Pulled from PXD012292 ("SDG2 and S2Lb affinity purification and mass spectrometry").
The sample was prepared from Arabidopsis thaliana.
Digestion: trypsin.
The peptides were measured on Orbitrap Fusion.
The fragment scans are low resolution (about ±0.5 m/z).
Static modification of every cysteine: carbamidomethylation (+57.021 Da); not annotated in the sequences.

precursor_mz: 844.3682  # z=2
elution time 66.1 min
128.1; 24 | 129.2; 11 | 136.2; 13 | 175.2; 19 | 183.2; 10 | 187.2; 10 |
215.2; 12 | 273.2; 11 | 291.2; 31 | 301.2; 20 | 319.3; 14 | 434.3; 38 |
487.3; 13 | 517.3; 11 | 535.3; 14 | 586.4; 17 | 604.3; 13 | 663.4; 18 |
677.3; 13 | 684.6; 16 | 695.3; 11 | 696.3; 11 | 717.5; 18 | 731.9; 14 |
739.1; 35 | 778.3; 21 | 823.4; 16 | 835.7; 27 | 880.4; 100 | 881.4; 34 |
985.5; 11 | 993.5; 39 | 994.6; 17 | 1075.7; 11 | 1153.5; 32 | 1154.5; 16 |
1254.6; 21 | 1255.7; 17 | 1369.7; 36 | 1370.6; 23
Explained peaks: y7 at 880.4 | y8 at 993.5 | y3 or b3 at 434.3 | y11 at 1369.7 | y7 isotope at 881.4 | y9 at 1153.5 | a2 at 291.2 | precursor-H2O++ at 835.7 | a1 at 128.1 | y11 isotope at 1370.6 | y10 at 1254.6 | b2-H2O at 301.2 | y1 at 175.2 | y5 at 663.4 | y8 isotope at 994.6 | y10 isotope at 1255.7 | y6 at 823.4 | y9 isotope at 1154.5 | b4 at 535.3 | b2 at 319.3 | immonium Y at 136.2 | b5-H2O at 677.3 | b4-H2O at 517.3 | b5 at 695.3
Candidate: (ac)-IYDTCIGCTQCVR [0.75]; or anything else [0.25]
Precursor neutral mass: 1686.722 Da